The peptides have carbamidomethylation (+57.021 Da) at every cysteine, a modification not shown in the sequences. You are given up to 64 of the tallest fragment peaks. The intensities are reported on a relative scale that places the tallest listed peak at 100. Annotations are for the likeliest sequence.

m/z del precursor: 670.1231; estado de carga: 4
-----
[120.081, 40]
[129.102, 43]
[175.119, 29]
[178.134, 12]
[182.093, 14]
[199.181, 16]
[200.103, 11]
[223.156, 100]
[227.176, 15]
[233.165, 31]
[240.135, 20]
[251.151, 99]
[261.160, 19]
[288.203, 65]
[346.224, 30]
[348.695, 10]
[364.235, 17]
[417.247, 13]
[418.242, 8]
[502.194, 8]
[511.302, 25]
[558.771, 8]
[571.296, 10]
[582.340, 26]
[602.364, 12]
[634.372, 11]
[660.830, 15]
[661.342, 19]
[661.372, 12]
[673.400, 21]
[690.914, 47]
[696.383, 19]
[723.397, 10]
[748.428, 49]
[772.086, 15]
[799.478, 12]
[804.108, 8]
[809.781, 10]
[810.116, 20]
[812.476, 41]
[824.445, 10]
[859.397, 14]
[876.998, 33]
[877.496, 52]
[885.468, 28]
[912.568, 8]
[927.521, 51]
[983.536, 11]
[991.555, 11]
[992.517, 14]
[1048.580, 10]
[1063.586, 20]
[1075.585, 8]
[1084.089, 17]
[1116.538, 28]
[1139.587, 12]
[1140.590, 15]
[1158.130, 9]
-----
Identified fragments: imm. F = 120.081, y1 = 175.119, int. LL-CO = 199.181, a2 = 223.156, int. LL = 227.176, int. LF-CO = 233.165, b2 = 251.151, int. LF = 261.160, y2 = 288.203, b3-H2O = 346.224, b6^2+ = 348.695, b3 = 364.235, y3 = 417.247, b4 = 511.302, b5 = 582.340, y10^2+ = 634.372, y16^3+ = 661.372, y11^2+ = 690.914, b6 = 696.383, y12^2+ = 748.428, y19^3+ = 772.086, y20^3+ = 809.781, y20^3+ M+1 = 810.116, y13^2+ = 812.476, b7 = 824.445, y14^2+ = 876.998, y14^2+ M+1 = 877.496, y7 = 885.468, y15^2+ = 927.521, y16^2+ = 991.555, y17^2+ = 1048.580, y18-NH3^2+ = 1075.585, y18^2+ = 1084.089
Call: HLLFANQTEKDILLRPELEELR (firm, 99%)
Modified residues: none; Error: +1.3 ppm; Intensity explained: 73%; Protein's organism: Homo sapiens; Measured neutral mass: 2676.463 Da

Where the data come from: Organism: Homo sapiens. Sample details: clinical group: histologically normal; time: fetal; material: liver; extract: basic reversed-phase peptide fractionation; method: basic reversed-phase fractionation, LTQ Orbitrap Elite; fraction: 16. Fragmentation mode: HCD.